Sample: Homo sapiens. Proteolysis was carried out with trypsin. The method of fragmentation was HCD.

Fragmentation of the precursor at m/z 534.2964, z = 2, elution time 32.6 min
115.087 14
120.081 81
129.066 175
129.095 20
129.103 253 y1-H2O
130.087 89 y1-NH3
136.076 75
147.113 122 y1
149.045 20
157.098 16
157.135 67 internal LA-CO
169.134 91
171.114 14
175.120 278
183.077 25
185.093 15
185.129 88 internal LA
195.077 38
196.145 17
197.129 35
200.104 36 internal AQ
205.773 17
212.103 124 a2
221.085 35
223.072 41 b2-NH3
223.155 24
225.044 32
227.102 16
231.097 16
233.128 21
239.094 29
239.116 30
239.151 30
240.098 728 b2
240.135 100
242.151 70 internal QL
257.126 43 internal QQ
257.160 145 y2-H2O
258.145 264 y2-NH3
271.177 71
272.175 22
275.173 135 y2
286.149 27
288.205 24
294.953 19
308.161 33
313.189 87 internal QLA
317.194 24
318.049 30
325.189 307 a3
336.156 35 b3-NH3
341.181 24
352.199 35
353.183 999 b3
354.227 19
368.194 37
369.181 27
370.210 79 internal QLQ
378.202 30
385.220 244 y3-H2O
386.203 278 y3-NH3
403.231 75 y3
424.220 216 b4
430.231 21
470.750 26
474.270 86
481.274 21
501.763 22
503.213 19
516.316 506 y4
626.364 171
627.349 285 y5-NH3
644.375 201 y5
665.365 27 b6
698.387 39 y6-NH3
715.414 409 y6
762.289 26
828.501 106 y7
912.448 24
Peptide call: [-17.0265]-QQLAQLQQK [0.99]
PTMs: cyclisation to pyroglutamate on the N-terminus; Chemical formula: C46H78N14O15; Calculated mass: 1066.5771 Da; Intensity explained: 74%; Cleavages seen: 7 of 8; Observed mass: 1066.578 Da